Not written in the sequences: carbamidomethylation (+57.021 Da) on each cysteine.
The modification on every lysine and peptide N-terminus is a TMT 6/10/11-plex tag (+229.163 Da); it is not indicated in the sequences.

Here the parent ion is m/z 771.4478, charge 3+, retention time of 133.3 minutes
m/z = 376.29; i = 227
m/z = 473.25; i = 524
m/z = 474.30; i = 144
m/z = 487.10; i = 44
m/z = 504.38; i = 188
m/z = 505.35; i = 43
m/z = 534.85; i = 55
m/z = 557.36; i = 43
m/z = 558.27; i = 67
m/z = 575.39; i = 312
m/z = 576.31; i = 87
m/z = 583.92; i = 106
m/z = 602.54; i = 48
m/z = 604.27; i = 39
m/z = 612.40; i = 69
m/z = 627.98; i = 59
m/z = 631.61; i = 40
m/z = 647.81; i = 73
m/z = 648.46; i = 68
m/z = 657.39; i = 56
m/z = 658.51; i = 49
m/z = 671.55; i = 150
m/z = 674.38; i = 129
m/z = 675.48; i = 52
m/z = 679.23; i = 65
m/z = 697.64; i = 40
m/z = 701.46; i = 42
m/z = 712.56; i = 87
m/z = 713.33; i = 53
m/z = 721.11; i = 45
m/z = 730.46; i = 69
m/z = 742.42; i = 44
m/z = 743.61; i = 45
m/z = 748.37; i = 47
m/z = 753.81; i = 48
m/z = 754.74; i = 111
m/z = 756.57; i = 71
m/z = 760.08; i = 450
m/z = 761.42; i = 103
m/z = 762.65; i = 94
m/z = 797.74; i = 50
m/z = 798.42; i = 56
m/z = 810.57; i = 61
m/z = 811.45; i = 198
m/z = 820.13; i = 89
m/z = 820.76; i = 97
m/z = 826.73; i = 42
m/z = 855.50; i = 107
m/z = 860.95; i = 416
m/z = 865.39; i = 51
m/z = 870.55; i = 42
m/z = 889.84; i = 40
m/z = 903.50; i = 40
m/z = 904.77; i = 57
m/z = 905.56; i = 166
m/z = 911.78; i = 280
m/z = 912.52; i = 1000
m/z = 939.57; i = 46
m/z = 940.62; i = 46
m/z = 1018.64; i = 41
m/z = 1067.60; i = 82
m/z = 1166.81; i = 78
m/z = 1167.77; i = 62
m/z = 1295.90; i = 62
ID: LSQIPDALVGAEQSVAQK
Estimated probability: 99%
PTMs: only the fixed ones
Calculated mass: 2311.3153 Da
Intensity explained: 33%
Cleavages seen: 10 of 17
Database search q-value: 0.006
From protein: E3 ubiquitin-protein ligase HERC2 (PAPYR_6903, A0ABQ8UH86)
Species: Paratrimastix pyriformis
Precursor neutral mass: 2311.322 Da
Residues whose order the peaks leave open: L1-L8
Fragment assignments:
* 860.95 = b15-18^2
* 575.39 = y3
* 376.29 = y1
* 504.38 = y2
* 674.38 = y4
* 855.50 = a6
* 583.92 = b9^2
* 761.42 = y5
* 820.13 = b14^2
* 576.31 = y3 isotope
* 712.56 = b12^2
* 1067.60 = b8
* 1166.81 = b9
* 612.40 = b10^2
* 1167.77 = b9 isotope
* 657.39 = y4-17
* 675.48 = y4 isotope
* 505.35 = y2 isotope
* 557.36 = y3-18
* 1018.64 = y7

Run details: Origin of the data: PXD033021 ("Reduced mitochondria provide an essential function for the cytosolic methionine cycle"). This sample is of Paratrimastix pyriformis origin. Experimental condition: material: cells; tmt channels: differential centrifugation subcellular fractions (LOPIT). The peptides come from proteins digested with trypsin. The spectra come from Orbitrap Fusion, and fragmentation was by CID. Fragment masses are of low resolution, good to about 0.5 m/z.